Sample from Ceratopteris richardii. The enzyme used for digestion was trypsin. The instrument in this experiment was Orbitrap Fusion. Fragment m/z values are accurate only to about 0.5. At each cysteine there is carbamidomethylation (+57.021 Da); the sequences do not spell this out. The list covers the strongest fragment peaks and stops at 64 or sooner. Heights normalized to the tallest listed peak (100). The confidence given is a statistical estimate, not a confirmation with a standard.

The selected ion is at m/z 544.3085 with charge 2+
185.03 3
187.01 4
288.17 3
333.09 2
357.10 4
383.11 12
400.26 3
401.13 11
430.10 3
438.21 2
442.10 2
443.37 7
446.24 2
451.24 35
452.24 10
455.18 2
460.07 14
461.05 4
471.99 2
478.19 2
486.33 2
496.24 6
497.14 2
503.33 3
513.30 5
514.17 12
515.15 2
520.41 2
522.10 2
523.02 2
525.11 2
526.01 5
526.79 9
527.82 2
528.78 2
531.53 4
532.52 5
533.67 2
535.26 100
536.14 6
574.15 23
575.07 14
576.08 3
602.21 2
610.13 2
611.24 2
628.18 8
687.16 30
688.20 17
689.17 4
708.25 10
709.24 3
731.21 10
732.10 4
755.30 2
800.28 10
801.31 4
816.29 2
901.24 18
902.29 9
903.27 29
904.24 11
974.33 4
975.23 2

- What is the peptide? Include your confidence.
  SVTIINPSTR [very high]

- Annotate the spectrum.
  535.26 p-H2O^2+, 451.24 y8^2+, 687.16 y6, 574.15 y5, 901.24 y8, 688.20 y6 M+1, 460.07 y4, 514.17 b5, 383.11 b4-H2O, 401.13 b4, 800.28 y7, 708.25 b7-NH3, 902.29 y8 M+1, 628.18 b6, 496.24 b5-H2O, 801.31 y7 M+1, 187.01 b2, 461.05 y4 M+1, 709.24 b7-NH3 M+1, 611.24 b6-NH3, 515.15 b5 M+1, 497.14 b5-H2O M+1, 610.13 b6-H2O, 442.10 y4-H2O

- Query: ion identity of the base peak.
  The signal at m/z 535.26 is annotated p-H2O^2+: the whole peptide after loss of water.

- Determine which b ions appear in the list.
  b2, b4, b5 and b6.